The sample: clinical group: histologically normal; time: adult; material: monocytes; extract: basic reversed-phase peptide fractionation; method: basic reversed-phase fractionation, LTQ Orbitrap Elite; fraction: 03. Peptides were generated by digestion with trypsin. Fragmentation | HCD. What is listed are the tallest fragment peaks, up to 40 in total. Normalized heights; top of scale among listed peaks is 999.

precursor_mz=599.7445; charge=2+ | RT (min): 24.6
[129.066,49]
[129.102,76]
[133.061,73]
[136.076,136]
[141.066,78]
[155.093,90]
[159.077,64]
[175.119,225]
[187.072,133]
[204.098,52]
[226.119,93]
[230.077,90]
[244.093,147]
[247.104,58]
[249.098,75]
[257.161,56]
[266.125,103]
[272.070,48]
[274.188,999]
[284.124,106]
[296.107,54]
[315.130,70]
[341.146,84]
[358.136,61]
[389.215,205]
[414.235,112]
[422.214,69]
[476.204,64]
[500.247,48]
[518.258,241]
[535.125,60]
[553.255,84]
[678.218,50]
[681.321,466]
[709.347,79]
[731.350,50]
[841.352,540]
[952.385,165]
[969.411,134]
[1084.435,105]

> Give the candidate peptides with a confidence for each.
* (carb)-ADQC(cam)YEDVR, 0.99

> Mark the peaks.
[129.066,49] ?
[129.102,76] ?
[133.061,73] ?
[136.076,136] immonium Y
[141.066,78] ?
[155.093,90] ?
[159.077,64] ?
[175.119,225] y1
[187.072,133] ?
[204.098,52] ?
[226.119,93] ?
[230.077,90] b2
[244.093,147] int(DQ)
[247.104,58] ?
[249.098,75] ?
[257.161,56] y2-NH3
[266.125,103] ?
[272.070,48] ?
[274.188,999] y2
[284.124,106] ?
[296.107,54] ?
[315.130,70] ?
[341.146,84] ?
[358.136,61] b3
[389.215,205] y3
[414.235,112] ?
[422.214,69] ?
[476.204,64] y7-H2O++
[500.247,48] y4-H2O
[518.258,241] y4
[535.125,60] ?
[553.255,84] ?
[678.218,50] ?
[681.321,466] y5
[709.347,79] ?
[731.350,50] ?
[841.352,540] y6
[952.385,165] y7-NH3
[969.411,134] y7
[1084.435,105] y8

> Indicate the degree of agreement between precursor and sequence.
That is an error of +2.0 ppm, since the calculated m/z is 599.7433.